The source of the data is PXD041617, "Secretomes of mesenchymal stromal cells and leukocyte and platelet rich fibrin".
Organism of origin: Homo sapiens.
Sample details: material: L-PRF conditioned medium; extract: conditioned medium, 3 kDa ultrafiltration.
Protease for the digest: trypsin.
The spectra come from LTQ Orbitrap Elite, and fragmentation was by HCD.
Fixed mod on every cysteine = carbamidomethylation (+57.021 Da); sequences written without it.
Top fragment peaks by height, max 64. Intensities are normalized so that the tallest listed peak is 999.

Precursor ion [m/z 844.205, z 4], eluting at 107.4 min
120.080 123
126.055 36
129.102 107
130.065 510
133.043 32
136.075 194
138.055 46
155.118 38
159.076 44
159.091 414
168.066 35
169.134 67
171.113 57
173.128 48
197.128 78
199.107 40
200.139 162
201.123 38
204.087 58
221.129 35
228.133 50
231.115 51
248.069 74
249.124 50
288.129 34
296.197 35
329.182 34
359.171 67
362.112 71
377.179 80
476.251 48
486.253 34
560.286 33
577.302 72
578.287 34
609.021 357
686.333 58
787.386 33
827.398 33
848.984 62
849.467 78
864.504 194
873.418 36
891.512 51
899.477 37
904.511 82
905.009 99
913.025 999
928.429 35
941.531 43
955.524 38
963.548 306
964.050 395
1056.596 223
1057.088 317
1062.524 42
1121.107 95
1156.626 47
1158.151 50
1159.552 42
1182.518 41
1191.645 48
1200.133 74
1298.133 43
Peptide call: FTQVTPTSLSAQ(+0.98)WTPPNVQLTGYRVRVTPK
Match confidence: fairly high
Mods: deamidation on Q12
Chemical formula: C153H241N41O45
Matched intensity: 68%
Bond coverage: 11 of 29
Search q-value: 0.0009
Source protein: Fibronectin (FN1, P02751)
Location: 1821-1850
Species: Homo sapiens
Measured neutral mass: 3372.791 Da
Order taken from the database: F1-T2, P6-L9, P16-K30
Assignments:
ion	m/z
y15^2	864.504
y16^2	913.025
y16^3	609.021
y17^2	963.548
y18^2	1056.596
y19^2	1121.107
y20^2	1156.626
y21^2	1200.133
b2	249.124
b3	377.179
b4	476.251
b5	577.302
y1-H2O	129.102
y16-NH3^2	904.511
y21-NH3^2	1191.645
b2-H2O	231.115
b3-H2O	359.171
a2	221.129
internal-SA	159.076
internal-TP-CO	171.113
internal-VT-CO	173.128
internal-TP	199.107
internal-QV-CO	200.139
internal-VT	201.123
internal-QV	228.133
internal-TQV	329.182
internal-PTSLS	486.253
Imm-F	120.080
Imm-Y	136.075
Imm-W	159.091
y16-NH3^2 M+1	905.009
y17^2 M+1	964.050